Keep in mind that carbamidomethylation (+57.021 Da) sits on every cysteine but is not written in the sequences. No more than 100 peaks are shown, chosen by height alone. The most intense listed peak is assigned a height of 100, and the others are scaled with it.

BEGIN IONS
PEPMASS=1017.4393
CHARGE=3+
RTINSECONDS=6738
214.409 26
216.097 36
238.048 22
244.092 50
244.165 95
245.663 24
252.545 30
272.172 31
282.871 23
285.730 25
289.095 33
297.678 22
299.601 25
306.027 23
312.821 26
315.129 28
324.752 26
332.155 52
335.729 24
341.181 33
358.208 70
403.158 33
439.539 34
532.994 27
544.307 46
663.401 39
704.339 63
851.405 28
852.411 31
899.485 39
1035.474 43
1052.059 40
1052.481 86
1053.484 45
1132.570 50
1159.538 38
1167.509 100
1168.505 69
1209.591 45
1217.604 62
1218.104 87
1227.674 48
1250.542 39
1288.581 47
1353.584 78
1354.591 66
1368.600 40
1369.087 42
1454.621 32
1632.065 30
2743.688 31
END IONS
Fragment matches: 244.165 -> y2; 358.208 -> y3; 544.307 -> y5; 704.339 -> y6; 851.405 -> y7; 1052.481 -> y9; 1167.509 -> y10; 1353.584 -> y11; 1454.621 -> y12; 1035.474 -> y17++; 1288.581 -> y21++; 1368.600 -> y22++; 315.129 -> b3; 1250.542 -> b10; 341.181 -> y3-NH3; 216.097 -> SQ internal; 244.092 -> DQ internal; 289.095 -> QC internal; 403.158 -> TWD internal; 852.411 -> y7 13C; 1053.484 -> y9 13C; 1168.505 -> y10 13C; 1354.591 -> y11 13C
ID: ADQCYDDIRISQMTWDSNFCSVNPK
Certainty: 99%
Elemental formula: C128H192N36O45S3
Theoretical neutral mass: 3049.3004 Da
Cleavages seen: 13 of 24
Source protein: Coronin (coro1a, A0A671YCK9)
Organism: Sparus aurata
Residues the ladder does not order: A1-Q3, Y5-I8, R9-I10, S11-M13, S17-N18, S21-V22, P24-K25

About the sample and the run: The sample analysed here came from Sparus aurata. Sample details: material: skin mucus; treatment: hypoxia. Digestion was done with trypsin. Data acquired on Q Exactive.